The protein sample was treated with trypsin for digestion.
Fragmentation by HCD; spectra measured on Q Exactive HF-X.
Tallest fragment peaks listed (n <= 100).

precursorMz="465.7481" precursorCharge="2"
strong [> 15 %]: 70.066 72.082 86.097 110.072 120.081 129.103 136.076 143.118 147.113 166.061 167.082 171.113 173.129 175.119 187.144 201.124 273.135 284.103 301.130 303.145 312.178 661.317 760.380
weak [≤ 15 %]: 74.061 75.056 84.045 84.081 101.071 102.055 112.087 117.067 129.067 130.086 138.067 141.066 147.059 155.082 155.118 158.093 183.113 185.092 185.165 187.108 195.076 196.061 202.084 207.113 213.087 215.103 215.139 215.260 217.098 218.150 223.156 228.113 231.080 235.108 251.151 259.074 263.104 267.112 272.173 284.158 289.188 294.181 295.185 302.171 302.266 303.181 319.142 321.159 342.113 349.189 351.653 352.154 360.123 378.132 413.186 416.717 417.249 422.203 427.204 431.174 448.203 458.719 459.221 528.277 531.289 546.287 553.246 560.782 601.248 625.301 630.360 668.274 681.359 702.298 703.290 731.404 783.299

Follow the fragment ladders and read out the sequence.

Neutral precursor mass: 929.482 Da, from m/z 465.7481 at charge 2+.

y series, C-terminal residue first, counted from water plus a proton (19.018):
y1 147.113: +128.095 = K
y2 218.150: +71.037 = A
y3 289.188: +71.038 = A
y ion 417.249: +128.061 = maybe Q, or A + G; order not shown
y ion 546.287: +129.038 = E
y ion 661.317: +115.030 = D
y ion 760.380: +99.063 = V
Spacing between the final y ion and MH+: 170.11 = maybe A + V, or G + L/I; order not shown

From these steps alone: (170.11 Da)VDE(128.061 Da)AAK.

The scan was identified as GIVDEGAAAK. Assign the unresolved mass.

GI accounts for the 170.11 gap (calc. 170.106).
GA accounts for the 128.061 gap (calc. 128.059).
Peptide mass: 929.482 Da (calculated).

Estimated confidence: very high
Marked peaks: a_2 (143.118); Imm-L/I (86.097); Imm-V (72.082); b_2 (171.113); y_2-17 (201.124); y_1-18 (129.103); y_7 (661.317); y_1 (147.113); y_8 (760.380); Imm-E-18 (84.045); Imm-E (102.055); y_6 (546.287); Imm-K-17 (84.081); y_1-17 (130.086); y_5 (417.249); y_3 (289.188); y_2 (218.150); y_6-18 (528.277)